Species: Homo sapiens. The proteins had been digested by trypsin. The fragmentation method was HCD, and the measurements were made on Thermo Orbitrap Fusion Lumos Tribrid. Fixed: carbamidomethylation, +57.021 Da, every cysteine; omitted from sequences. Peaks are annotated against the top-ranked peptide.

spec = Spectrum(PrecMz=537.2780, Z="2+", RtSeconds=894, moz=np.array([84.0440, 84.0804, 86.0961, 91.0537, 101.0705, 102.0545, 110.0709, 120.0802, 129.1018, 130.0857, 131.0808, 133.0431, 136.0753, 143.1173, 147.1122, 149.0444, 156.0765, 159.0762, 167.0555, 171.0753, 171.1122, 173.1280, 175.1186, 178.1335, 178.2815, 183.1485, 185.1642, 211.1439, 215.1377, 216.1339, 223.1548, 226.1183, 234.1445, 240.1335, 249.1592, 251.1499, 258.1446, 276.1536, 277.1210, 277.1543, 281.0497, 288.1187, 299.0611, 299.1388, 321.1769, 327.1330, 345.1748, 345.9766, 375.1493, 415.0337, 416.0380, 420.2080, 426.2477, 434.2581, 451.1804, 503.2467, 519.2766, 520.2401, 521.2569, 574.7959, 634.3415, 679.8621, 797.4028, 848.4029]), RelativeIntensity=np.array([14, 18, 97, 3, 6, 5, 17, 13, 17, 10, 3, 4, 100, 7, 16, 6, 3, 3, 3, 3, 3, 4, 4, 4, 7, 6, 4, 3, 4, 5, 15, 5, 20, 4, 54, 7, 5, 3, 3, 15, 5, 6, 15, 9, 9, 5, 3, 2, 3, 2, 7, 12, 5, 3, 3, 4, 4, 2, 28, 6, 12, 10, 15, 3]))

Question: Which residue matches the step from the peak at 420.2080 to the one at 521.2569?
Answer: Measured gap 101.0489 versus residue mass 101.0477: a match to threonine (T).

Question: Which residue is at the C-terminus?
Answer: Lysine [K].

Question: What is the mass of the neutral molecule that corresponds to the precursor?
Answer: 1072.541 Da, obtained as 2 × (m/z − 1.00728).

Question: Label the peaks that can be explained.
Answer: 84.04: Imm-E-H2O | 84.08: Imm-K-NH3 | 86.10: Imm-L/I | 102.05: Imm-E | 129.10: y1-H2O | 130.09: y1-NH3 | 131.08: int(TG-CO) | 136.08: Imm-Y | 147.11: y1 | 159.08: int(TG) | 215.14: int(IT) | 216.13: y2-H2O | 234.14: y2 | 249.16: a2 | 277.15: b2 | 288.12: int(TGE) | 299.14: int(YY-CO) | 327.13: int(YY) | 345.17: y3-H2O | 375.15: int(TGES) | 420.21: y4 | 503.25: y5-H2O | 521.26: y5 | 634.34: y6 | 797.40: y7

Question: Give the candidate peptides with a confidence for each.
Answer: IYYITGESK
Estimated confidence: 99%

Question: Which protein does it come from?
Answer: Heat shock protein HSP 90-beta (HSP90AB1, P08238), residues 483 to 491 (shared; other genes: 1).